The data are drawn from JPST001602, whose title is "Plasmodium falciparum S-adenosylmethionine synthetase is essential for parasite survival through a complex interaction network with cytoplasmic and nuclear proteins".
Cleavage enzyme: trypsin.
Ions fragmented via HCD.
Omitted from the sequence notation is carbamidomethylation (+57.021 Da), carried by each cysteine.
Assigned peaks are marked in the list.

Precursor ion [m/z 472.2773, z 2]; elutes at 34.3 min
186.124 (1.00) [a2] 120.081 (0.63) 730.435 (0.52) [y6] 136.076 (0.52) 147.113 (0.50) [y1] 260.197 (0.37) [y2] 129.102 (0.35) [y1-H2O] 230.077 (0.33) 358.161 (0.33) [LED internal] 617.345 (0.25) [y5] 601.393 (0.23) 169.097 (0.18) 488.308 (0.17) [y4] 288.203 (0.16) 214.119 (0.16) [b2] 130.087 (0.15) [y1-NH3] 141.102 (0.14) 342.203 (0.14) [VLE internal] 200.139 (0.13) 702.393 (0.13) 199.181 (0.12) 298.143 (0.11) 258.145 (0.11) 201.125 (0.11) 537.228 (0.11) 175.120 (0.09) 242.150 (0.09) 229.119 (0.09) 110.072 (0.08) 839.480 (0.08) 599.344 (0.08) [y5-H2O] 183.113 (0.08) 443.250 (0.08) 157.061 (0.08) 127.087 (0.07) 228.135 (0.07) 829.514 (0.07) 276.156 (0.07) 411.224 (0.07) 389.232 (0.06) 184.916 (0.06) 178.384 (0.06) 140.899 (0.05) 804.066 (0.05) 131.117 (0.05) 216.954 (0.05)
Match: NVLEDLIK, probability 0.90; else VNIEDILK, probability 0.10
Different peptides fit this precursor.
Calculated mass: 942.5386 Da | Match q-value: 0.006 | Measured neutral mass: 942.540 Da